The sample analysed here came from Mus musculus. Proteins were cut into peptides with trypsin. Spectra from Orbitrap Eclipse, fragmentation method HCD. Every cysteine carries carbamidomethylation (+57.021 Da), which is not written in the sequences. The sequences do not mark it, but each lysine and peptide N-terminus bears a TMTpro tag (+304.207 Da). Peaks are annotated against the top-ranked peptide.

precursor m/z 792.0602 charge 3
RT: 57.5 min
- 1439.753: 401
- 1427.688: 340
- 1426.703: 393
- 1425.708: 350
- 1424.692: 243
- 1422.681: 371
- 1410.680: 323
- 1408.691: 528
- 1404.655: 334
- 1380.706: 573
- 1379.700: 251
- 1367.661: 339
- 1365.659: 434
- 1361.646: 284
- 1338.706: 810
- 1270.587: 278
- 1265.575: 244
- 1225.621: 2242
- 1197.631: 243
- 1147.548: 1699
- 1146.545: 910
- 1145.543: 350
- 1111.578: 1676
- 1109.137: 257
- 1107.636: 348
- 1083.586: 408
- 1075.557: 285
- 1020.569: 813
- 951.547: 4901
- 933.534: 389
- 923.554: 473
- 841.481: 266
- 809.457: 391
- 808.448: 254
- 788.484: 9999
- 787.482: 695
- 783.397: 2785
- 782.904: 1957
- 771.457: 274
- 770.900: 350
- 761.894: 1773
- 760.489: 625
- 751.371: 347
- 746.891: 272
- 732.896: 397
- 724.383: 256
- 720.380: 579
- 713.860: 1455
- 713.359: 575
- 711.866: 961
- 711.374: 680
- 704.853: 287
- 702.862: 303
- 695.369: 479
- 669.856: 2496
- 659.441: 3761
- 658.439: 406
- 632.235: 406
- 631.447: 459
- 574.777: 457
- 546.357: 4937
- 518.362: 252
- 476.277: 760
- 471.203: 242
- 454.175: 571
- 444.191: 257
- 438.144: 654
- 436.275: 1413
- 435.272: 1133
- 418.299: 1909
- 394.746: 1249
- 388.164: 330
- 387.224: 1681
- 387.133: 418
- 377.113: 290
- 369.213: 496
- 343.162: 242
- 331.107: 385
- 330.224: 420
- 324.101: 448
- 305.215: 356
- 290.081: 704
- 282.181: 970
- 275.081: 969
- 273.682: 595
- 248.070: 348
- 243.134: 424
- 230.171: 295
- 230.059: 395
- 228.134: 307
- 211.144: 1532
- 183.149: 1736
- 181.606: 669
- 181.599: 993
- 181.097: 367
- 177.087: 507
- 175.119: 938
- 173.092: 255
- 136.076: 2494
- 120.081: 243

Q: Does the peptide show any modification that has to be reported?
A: The answer is no.

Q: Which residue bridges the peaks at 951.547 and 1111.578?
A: Observed 160.031, residue mass 160.031, matched to cysteine (C) with carbamidomethylation.

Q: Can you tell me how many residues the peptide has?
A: Peptide length = 18 residues.

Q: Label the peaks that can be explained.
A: imm(Y) = 136.08, int. TA = 173.09, y2 = 177.09, int. PL-CO = 183.15, int. PL = 211.14, int. NL = 228.13, int. SC-H2O = 230.06, int. LE = 243.13, int. SC = 248.07, int. CN = 275.08, int. PLA = 282.18, int. CE = 290.08, cleaved tag = 305.22, int. YC = 324.10, y4-H2O = 369.21, int. SCE = 377.11, int. CEP = 387.13, y4 = 387.22, int. CNL = 388.16, b1 = 418.30, int. YCN = 438.14, a2 = 518.36, b2 = 546.36, a3 = 631.45, b3 = 659.44, a4 = 760.49, b4-NH3 = 771.46, b4 = 788.48, a5 = 923.55, b5-H2O = 933.53, b5 = 951.55, a6 = 1083.59, b6 = 1111.58, a7 = 1197.63, b7 = 1225.62, b8 = 1338.71, b9 = 1439.75

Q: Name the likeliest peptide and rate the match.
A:
1) LQLEYCNLTATSCEPLAS (prob. 0.99)

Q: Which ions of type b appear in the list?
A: b1, b2, b3, b4, b5, b6, b7, b8 and b9.

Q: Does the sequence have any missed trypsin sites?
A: Zero missed sites.